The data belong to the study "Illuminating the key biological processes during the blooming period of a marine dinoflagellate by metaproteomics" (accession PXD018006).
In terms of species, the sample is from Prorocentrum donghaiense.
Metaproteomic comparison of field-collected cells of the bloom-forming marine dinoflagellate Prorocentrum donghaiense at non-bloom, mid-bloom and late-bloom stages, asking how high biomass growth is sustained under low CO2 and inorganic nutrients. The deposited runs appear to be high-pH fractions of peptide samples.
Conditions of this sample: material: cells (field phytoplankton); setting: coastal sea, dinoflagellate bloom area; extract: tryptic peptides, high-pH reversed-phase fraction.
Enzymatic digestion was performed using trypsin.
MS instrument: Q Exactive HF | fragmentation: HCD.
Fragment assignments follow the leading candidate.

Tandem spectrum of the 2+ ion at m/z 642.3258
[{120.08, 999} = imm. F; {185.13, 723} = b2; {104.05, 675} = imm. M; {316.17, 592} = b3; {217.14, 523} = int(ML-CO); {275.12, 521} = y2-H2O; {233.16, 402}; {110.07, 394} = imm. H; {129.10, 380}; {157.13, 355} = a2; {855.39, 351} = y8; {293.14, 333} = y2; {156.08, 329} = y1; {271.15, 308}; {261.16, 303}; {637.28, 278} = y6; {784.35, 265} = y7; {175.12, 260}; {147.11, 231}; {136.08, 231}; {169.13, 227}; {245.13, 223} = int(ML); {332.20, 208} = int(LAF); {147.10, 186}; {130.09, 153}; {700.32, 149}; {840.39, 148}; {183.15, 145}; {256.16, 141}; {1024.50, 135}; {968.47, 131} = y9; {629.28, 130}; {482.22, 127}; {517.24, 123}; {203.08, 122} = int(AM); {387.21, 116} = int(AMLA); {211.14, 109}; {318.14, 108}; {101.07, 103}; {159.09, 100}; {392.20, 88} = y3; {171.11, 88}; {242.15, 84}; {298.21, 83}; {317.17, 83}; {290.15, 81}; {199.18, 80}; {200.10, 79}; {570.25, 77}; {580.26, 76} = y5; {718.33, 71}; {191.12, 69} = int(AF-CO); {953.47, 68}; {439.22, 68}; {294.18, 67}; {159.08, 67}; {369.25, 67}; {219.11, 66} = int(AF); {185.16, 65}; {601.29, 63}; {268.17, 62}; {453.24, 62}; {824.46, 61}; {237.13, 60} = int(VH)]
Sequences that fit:
1) LAMLAFGGMVHH - 99%
Precursor mass error: +4.3 ppm; Intensity explained: 57%; Bond coverage: 9 of 11; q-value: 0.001; Order not shown by the fragments: L1-A2, G8-M9